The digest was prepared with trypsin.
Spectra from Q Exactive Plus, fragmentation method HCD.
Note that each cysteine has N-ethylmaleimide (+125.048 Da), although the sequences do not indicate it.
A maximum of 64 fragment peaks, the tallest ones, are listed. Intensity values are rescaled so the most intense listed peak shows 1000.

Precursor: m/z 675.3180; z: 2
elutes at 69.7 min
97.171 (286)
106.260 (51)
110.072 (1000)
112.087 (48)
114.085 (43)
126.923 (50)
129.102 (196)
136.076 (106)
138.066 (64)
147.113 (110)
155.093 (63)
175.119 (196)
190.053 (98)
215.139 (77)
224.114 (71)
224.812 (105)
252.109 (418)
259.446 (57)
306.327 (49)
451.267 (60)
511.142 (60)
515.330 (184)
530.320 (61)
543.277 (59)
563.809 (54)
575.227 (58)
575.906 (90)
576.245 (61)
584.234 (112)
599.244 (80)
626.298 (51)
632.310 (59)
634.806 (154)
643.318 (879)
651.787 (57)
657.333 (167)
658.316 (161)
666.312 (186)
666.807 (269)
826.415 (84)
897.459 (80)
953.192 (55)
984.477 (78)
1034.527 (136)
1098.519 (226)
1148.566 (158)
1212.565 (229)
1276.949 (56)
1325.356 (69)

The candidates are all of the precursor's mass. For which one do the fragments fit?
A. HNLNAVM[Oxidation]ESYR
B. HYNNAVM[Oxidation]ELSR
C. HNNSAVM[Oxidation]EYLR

Answer: C
Totals of matched b and y ions: 4 for A, 2 for B and 8 for C.

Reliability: 99%
Peak identities: {"y1 +R": 175.119, "y3 +YL": 451.267, "y6 +VM[Oxidation]E": 826.415, "y7 +A": 897.459, "y8 +S": 984.477, "y9 +N": 1098.519, "y10 +N": 1212.565, "b2 +HN": 252.109, "y9-CH4SO": 1034.527, "y10-CH4SO": 1148.566, "a2": 224.114, "parent-CH4SO²⁺": 643.318, "parent-H2O²⁺": 666.312, "parent-NH3²⁺": 666.807, "imm H": 110.072, "imm R-NH3": 112.087, "imm Y": 136.076}